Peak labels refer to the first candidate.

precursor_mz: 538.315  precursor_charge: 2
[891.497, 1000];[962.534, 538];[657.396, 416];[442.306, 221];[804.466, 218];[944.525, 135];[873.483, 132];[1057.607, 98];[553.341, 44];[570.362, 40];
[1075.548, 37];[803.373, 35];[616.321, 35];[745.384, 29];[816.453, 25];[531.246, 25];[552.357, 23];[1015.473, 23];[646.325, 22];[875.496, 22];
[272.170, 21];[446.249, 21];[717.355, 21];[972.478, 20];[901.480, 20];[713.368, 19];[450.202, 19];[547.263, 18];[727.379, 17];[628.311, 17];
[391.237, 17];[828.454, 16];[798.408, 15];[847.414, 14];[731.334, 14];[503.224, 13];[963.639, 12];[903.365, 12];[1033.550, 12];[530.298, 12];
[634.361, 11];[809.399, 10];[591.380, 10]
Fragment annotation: 442.306 y(4), 570.362 y(5) +Q, 657.396 y(6) +S, 804.466 y(7) +F, 891.497 y(8) +S, 446.249 y(8)^2, 962.534 y(9) +A, 553.341 y(5)-NH3, 873.483 y(8)-H2O, 944.525 y(9)-H2O, 713.368 b(7)-H2O, 450.202 int. SFSQ
Possible identities: {"IASFSQPVVK": 0.99}
Modifications: none
Calculated mass: 1074.6073 Da
Intensity explained: 81%
Bonds covered: 6 of 9
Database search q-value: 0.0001

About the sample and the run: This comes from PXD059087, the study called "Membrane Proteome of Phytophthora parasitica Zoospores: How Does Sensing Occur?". This one is from Phytophthora nicotianae. The peptides result from digestion with trypsin. The experiment used timsTOF Pro as its mass spectrometer.